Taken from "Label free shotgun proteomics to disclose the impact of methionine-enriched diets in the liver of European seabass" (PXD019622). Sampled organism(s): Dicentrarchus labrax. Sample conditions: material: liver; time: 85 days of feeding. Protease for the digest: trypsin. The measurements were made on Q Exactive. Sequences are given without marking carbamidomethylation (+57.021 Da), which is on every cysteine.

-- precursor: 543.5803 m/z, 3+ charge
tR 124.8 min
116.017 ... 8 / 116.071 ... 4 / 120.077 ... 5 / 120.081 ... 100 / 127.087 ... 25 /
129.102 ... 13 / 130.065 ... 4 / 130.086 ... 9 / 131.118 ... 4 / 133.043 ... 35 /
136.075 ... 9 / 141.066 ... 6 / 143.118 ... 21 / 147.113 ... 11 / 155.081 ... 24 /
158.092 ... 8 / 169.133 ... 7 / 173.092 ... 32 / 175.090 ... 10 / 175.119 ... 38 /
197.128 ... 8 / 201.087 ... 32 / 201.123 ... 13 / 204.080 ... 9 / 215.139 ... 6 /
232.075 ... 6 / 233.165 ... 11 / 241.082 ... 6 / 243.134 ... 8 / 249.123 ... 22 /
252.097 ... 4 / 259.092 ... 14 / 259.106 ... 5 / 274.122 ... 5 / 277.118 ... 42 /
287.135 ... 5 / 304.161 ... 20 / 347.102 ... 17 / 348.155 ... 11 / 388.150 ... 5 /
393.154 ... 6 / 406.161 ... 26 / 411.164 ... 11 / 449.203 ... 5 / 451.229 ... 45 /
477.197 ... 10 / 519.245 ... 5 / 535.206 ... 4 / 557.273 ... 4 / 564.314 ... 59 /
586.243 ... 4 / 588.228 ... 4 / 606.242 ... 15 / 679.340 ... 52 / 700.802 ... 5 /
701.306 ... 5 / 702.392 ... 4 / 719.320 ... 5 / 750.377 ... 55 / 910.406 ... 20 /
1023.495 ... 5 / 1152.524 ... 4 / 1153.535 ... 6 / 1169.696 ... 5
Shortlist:
1. AEFEELCADLFER (confidence 99%)
Formula: C71H105N17O25S; Precursor mass error: +0.2 ppm; Explained intensity: 76%; Bonds covered: 11 of 12; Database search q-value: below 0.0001; Source protein: Hypoxia up-regulated protein 1 (hyou1, A0A8C4DSY5); Taxon: Dicentrarchus labrax; Observed mass: 1627.719 Da; Stretches of unproven order: A1-E2
Fragment matches: 120.08 (F immonium), 133.04 (C(cam) immonium), 158.09 (y1-NH3+), 173.09 (a2+), 175.12 (y1+), 201.09 (b2+), 204.08 (int CA-CO), 215.14 (int EL-CO), 232.08 (int CA), 241.08 (int EE-H2O), 243.13 (int EL), 249.12 (int EF-CO), 259.09 (int EE), 259.11 (int EF-H2O), 274.12 (int LC), 277.12 (int EF), 287.14 (y2-NH3+), 304.16 (y2+), 347.10 (int CAD), 348.16 (b3+), 388.15 (int EFE-H2O), 406.16 (int EFE), 449.20 (a4+), 451.23 (y3+), 477.20 (b4+), 519.25 (int FEEL), 535.21 (int EFEE), 564.31 (y4+), 588.23 (b5-H2O+), 606.24 (b5+), 679.34 (y5+), 719.32 (b6+), 750.38 (y6+), 910.41 (y7+), 1023.50 (y8+), 1152.52 (y9+), 1153.54 (y9+ isotope)